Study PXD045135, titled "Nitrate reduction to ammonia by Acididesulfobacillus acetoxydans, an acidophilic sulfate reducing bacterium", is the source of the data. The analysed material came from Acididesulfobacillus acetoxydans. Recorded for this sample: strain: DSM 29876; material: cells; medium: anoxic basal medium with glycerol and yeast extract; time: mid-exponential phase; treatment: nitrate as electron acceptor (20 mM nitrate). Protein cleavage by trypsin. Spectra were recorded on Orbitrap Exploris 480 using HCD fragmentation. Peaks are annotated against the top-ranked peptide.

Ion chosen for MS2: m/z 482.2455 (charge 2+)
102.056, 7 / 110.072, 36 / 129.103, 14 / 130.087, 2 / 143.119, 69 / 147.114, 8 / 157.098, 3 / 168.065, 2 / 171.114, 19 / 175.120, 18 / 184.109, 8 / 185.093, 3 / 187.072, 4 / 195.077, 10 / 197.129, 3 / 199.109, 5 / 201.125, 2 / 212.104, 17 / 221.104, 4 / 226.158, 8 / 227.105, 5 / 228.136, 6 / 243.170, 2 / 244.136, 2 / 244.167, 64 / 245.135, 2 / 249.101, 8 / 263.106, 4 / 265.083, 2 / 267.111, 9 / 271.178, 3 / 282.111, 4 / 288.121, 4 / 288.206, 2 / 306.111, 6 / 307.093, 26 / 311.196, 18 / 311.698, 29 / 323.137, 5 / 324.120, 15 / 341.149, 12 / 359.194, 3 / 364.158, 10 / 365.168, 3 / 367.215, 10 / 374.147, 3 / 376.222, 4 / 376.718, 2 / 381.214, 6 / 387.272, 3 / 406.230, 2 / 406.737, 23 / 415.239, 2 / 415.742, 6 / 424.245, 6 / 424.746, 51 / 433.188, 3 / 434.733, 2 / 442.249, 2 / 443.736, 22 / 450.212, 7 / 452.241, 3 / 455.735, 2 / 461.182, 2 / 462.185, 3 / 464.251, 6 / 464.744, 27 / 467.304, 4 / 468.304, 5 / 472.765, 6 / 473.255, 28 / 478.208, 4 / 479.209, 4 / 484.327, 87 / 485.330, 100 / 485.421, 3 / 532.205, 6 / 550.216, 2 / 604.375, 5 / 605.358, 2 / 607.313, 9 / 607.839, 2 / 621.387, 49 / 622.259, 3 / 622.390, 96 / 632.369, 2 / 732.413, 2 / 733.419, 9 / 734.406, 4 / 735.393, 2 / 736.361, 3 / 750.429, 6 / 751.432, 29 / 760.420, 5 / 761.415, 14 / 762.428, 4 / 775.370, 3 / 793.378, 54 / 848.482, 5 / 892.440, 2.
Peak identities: immonium E (102.056) | y1-18 (129.103) | y1-17 (130.087) | a2 (143.119) | y1 (147.114) | b2 (171.114) | y2-18 (226.158) | b3 (228.136) | y2 (244.167) | y3 (359.194) | y5 (607.313) | y6 (736.361) | y7-18 (775.370) | y7 (793.378) | y8 (892.440)
Peptide: AVGETFDPK
Confidence in the match: 99%
Theoretical neutral mass: 962.4709 Da; Share of listed intensity explained: 22%; Backbone bonds with an ion: 7 of 8; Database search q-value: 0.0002; Taxon: Acididesulfobacillus acetoxydans; Precursor neutral mass: 962.476 Da